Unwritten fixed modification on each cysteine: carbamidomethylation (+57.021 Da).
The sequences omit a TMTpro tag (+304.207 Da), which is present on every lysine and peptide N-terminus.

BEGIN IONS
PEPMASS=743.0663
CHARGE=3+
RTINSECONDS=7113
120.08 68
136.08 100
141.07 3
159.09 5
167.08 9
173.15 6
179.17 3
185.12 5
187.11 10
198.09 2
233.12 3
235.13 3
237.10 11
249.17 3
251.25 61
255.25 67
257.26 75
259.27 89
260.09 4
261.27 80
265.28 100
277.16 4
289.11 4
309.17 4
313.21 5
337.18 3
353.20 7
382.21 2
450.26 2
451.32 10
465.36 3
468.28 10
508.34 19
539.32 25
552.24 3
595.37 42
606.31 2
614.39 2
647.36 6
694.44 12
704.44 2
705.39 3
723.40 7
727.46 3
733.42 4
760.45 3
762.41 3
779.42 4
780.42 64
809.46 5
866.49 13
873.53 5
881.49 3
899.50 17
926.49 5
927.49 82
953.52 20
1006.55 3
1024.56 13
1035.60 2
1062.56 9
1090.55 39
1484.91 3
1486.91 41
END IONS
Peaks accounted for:
136.08  imm Y
927.49  b6
120.08  imm F
780.42  b5
595.37  y3
1090.55  b7
539.32  b2
953.52  y7
508.34  y2
899.50  a6
1024.56  y8
866.49  y6
694.44  y4
451.32  y1
468.28  b1
1062.56  a7
723.40  b4
809.46  y5
277.16  internal-YI
260.09  internal-SGD
762.41  b5-H2O
1006.55  y8-H2O
552.24  internal-PSGFY
705.39  b4-H2O
Match: YAPSGFYIASGDVSGK
Confidence in the match: 0.99
Calculated mass: 2226.1818 Da
Intensity explained: 47%
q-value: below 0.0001
Neutral mass: 2226.177 Da
Residues the ladder does not order: P3-S4

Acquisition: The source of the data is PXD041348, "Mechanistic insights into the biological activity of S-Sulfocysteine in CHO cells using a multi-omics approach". The sample derives from Cricetulus griseus. Experimental condition: run type: fraction series; strain: CHO-K1 GS; material: cells; extract: tryptic peptides, high pH reversed-phase fraction; fraction: fraction 3. The peptides come from proteins digested with trypsin. The instrument used was timsTOF Pro.